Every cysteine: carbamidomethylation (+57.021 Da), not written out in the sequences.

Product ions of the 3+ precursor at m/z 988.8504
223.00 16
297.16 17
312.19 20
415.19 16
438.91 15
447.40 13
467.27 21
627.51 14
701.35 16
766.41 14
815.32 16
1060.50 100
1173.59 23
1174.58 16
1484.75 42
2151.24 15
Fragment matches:
- 701.35: y5
- 1060.50: y8 +PFD
- 1173.59: y9 +L
- 1484.75: y12 +PTL
- 297.16: b4-H2O
- 467.27: b6-H2O
- 766.41: b9-H2O
- 312.19: internal-LPT
- 415.19: internal-LDAD
Leading candidate: GASVGILDADINGPSLPTLLPFDYEYVK
Match probability: 0.60
Runners-up: anything else (confidence 0.40)
Measured neutral mass: 2963.529 Da

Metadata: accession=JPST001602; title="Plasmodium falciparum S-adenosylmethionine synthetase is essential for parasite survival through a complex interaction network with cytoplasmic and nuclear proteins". Conditions of this sample: organism: Plasmodium falciparum; strain: NF54; extract: streptavidin pull-down of biotinylated proteins; method: nanoLC-MS/MS Orbitrap Exploris 480 DDA positive mode. The sample was digested using trypsin. Fragmented using HCD.